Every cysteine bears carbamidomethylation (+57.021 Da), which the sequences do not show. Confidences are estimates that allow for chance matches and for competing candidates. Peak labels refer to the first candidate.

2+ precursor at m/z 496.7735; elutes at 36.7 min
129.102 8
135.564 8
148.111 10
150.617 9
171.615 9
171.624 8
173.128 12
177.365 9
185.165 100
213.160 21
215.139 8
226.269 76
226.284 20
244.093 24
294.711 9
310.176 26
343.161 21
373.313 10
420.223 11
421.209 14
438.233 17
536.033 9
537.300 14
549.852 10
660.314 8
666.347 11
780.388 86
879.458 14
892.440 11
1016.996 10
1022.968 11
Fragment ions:
- y1-H2O, 129.102
- a2, 185.165
- b2, 213.160
- int NE, 244.093
- y2, 310.176
- int VNE, 343.161
- y3-H2O, 420.223
- y3-NH3, 421.209
- y3, 438.233
- y4, 537.300
- y5, 666.347
- y6, 780.388
- y7, 879.458
Call: LVNEVQYK [confident, 99%]
Mods: none
Calculated mass: 991.5338 Da
Mass error: -1.4 ppm
Share of listed intensity explained: 60%
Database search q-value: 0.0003
Protein: Plastid lipid-associated protein/fibrillin conserved domain-containing protein (CHLRE_07g325736v5, A0A2K3DJF7)
Species: Chlamydomonas reinhardtii
Precursor neutral mass: 991.532 Da
Order not fixed by the main ion series: Y7-K8

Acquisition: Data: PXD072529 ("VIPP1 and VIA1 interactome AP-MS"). Species listed for the study: Synechocystis sp. PCC 6803 and Chlamydomonas reinhardtii. Experimental condition: extract: co-immunoprecipitation eluate, in-gel trypsin digest. The digesting enzyme was trypsin. Acquired with HCD fragmentation.